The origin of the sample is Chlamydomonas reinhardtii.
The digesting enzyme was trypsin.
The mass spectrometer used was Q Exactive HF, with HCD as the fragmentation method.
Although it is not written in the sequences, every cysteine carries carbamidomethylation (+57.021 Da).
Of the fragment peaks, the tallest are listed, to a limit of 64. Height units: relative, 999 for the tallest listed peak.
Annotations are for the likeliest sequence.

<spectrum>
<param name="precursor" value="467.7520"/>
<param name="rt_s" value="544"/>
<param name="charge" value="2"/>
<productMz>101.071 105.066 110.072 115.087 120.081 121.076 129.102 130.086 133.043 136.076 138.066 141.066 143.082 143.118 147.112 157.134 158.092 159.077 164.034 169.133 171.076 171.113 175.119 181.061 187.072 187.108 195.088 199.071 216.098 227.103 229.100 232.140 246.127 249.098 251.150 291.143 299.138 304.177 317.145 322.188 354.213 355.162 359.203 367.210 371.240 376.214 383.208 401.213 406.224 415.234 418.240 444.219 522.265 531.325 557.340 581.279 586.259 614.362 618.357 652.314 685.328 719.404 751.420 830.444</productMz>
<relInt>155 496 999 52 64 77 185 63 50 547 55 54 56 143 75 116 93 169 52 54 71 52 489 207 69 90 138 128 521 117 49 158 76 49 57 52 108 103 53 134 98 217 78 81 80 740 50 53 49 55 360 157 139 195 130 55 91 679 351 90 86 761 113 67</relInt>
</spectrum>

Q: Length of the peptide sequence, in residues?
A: Number of residues: 9.

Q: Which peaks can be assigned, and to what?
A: 175.119 is y1 +R, 418.240 is y4 +GSV, 531.325 is y5 +L, 618.357 is y6 +S, 719.404 is y7 +T, 216.098 is b2 +SQ, 317.145 is b3 +T, 158.092 is y1-NH3, 401.213 is y4-NH3, 830.444 is y8-NH3, 415.234 is y8-H2O^2, 199.071 is b2-NH3, 299.138 is b3-H2O, 101.071 is Imm-Q

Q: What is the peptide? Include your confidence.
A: SQTSLGSVR
Assignment confidence: confident, 99%
Probably mixed in: ALHGSVPVR (2+, m/z 468.28): 322.188 is b3, 371.240 is y3, 557.340 is y5, 614.362 is y6, 751.420 is y7